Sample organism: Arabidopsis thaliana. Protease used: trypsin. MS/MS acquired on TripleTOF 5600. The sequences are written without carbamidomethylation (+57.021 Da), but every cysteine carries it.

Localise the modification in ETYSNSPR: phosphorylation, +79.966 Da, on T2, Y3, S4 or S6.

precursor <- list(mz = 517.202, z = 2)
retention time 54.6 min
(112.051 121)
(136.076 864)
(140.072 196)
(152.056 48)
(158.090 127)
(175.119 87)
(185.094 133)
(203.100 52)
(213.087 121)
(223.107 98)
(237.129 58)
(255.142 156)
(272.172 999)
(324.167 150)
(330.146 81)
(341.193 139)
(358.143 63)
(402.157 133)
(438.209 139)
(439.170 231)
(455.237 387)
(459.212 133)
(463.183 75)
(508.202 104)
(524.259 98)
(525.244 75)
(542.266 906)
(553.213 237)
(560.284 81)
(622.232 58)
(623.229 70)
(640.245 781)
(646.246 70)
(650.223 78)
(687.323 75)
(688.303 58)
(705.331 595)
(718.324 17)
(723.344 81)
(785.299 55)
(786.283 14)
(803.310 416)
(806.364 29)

The site turns out to be S6: ETYSNS(+79.97)PR. y3 at 439.170 and y4 at 553.213: consistent with S6, not with S4. S6 fits y3 at 439.170, y4 at 553.213 and y5 at 640.245; the alternative, Y3, fails to. The fragment evidence, y4 at 553.213, y5 at 640.245 and y6 at 803.310, agrees with S6 but not with T2.

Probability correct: 0.99
Fragment matches:
136.076 → Y immonium
158.090 → y1-NH3
175.119 → y1
203.100 → a2
213.087 → b2-H2O
255.142 → y2-NH3
272.172 → y2
341.193 → y3-H3PO4
402.157 → y6²⁺
439.170 → y3
455.237 → y4-H3PO4
463.183 → b4-H2O
508.202 → p-H2O²⁺
542.266 → y5-H3PO4
553.213 → y4
622.232 → y5-H2O
640.245 → y5
705.331 → y6-H3PO4
785.299 → y6-H2O
786.283 → y6-NH3
803.310 → y6